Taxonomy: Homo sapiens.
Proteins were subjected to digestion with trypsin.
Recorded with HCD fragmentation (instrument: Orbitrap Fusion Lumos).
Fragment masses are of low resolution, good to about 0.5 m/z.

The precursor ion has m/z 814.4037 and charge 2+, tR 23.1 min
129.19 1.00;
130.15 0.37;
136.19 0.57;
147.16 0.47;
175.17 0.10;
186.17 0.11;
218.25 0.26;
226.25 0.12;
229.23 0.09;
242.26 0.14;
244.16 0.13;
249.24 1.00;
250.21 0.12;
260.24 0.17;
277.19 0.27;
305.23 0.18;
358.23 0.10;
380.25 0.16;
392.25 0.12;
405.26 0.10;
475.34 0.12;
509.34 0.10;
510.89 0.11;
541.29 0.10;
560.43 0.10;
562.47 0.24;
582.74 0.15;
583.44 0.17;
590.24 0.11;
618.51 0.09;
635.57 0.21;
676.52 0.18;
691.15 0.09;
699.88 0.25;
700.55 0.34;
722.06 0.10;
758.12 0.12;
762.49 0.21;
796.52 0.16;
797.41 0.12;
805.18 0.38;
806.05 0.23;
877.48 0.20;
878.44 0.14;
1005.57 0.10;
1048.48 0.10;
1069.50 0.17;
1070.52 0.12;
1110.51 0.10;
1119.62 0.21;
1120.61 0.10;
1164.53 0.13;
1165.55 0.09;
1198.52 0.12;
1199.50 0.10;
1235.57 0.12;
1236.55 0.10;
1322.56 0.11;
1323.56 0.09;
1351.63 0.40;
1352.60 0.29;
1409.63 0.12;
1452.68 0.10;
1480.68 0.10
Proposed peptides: {"YICENQDSISSKLK": 0.99}
Mods: none | Elemental formula: C69H114N18O25S | Monoisotopic mass: 1626.7923 Da | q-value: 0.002 | From protein: Albumin (ALB, P02768) | Taxon: Homo sapiens | Order taken from the database: Y1-I2, S8-I9, S11-K12
Annotation:
129.19	y1-H2O
147.16	y1
242.26	y2-H2O
249.24	a2
260.24	y2
277.19	b2
380.25	b3
475.34	y4
509.34	b4
560.43	y10²⁺
562.47	y5
676.52	y12²⁺
762.49	y7
805.18	p-H2O²⁺
877.48	y8
1005.57	y9
1048.48	b9-H2O
1119.62	y10
1120.61	y10 isotope
1351.63	y12
1352.60	y12 isotope